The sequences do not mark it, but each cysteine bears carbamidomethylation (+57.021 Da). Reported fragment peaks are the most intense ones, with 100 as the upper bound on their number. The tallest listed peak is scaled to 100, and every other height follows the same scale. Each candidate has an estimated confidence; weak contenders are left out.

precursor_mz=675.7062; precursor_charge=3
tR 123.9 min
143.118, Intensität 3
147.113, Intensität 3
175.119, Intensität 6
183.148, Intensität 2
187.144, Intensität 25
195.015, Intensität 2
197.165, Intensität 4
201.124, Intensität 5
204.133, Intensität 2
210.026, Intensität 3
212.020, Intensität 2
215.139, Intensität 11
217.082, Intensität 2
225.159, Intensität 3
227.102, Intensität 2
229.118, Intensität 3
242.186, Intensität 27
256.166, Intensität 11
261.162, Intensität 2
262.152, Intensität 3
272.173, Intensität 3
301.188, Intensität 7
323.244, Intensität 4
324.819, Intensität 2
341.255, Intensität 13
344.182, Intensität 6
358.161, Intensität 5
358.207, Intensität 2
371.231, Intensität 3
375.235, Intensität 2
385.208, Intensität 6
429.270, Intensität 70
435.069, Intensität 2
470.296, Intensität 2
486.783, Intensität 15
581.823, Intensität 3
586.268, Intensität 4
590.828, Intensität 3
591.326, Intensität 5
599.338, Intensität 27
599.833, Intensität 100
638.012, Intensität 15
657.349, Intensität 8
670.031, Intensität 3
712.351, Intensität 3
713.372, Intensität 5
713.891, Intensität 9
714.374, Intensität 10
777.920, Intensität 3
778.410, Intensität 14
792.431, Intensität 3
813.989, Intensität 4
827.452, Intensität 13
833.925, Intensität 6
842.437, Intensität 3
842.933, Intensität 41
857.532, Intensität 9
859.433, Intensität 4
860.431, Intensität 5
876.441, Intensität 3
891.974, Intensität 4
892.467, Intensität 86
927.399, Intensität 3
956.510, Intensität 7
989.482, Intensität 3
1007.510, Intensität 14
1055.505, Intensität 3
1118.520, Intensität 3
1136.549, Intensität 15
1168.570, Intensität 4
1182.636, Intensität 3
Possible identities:
1. IKVEELDPEN(deam)NRVILSR - 0.99
PTMs: deamidation on N10; Matched intensity: 72%; Bond coverage: 12 of 16; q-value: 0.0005; Protein match: Small ribosomal subunit protein bS1 (rpsA, Q99U14); Position in protein: 156-172; Neutral mass: 2024.097 Da; Stretches of unproven order: P8-E9, N11-I14
Fragment ions: y(1) (175.119) | int LS (201.124) | b(2)-NH3 (225.159) | int PE (227.102) | int VE (229.118) | b(2) (242.186) | y(2) (262.152) | b(3)-H2O (323.244) | b(3) (341.255) | int VEE (358.161) | y(3)-NH3 (358.207) | y(3) (375.235) | y(7)^2 (429.270) | b(4) (470.296) | y(8)^2 (486.783) | y(10)-H2O^2 (590.828) | y(10)-NH3^2 (591.326) | b(5) (599.338) | y(10)^2 (599.833) | y(16)^3 (638.012) | y(11)^2 (657.349) | parent-NH3^3 (670.031) | y(12)^2 (713.891) | y(13)^2 (778.410) | b(7) (827.452) | y(14)-H2O^2 (833.925) | y(14)^2 (842.933) | y(7) (857.532) | y(15)^2 (892.467) | y(16)^2 (956.510) | b(10) (1168.570)

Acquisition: The sample originates from Staphylococcus aureus. Cytoplasmic protein extracts from cells grown 6 h, trypsin digestion, label-free spectral count nanoLC-MS/MS (TripleTOF 5600 or Q Exactive), in triplicate. Conditions of this sample: material: cytoplasmic proteins; method: label-free nanoLC-MS/MS. Enzyme used for proteolysis: trypsin.